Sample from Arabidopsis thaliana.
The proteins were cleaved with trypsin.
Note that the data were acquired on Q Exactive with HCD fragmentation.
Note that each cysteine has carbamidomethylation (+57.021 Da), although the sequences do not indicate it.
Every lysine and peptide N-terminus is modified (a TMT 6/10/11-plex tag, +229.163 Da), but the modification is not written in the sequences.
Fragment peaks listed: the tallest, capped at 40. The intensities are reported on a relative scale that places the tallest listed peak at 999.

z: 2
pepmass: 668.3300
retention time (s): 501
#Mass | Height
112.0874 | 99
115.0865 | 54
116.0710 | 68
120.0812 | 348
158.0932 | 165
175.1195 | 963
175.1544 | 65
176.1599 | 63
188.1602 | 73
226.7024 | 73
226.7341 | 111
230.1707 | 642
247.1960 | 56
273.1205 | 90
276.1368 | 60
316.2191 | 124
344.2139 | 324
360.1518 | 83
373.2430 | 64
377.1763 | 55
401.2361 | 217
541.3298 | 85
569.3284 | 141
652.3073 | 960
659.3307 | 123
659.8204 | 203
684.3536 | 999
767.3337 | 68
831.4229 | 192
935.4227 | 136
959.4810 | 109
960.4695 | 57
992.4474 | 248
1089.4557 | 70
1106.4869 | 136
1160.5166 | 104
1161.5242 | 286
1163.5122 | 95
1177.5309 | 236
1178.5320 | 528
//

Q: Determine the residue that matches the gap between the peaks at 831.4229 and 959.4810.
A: Peak-to-peak difference 128.0581; matches glutamine (Q), residue mass 128.0586.

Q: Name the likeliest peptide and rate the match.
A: NGPADFQSDR (0.90)

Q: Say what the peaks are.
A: 175.12 y1; 377.18 y3; 652.31 y5; 767.33 y6; 935.42 y8; 992.45 y9; 344.21 b1; 401.24 b2; 569.33 b4; 684.35 b5; 831.42 b6; 959.48 b7; 158.09 y1-NH3; 273.12 y2-NH3; 360.15 y3-NH3; 316.22 a1; 373.24 a2; 541.33 a4; 659.33 p-H2O^2; 659.82 p-NH3^2; 276.14 int FQ; 112.09 Imm-R-NH3; 120.08 Imm-F; 230.17 whole tag; 960.47 b7+i

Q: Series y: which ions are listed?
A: y1, y3, y5, y6, y8 and y9.

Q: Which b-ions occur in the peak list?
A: b1, b2, b4, b5, b6 and b7.

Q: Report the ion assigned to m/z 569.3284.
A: Identity of m/z 569.3284: b4 - the first 4 residues (NGPA), charge 1+.

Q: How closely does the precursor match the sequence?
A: The calculated value is m/z 668.3282, and the resulting error is +2.7 ppm.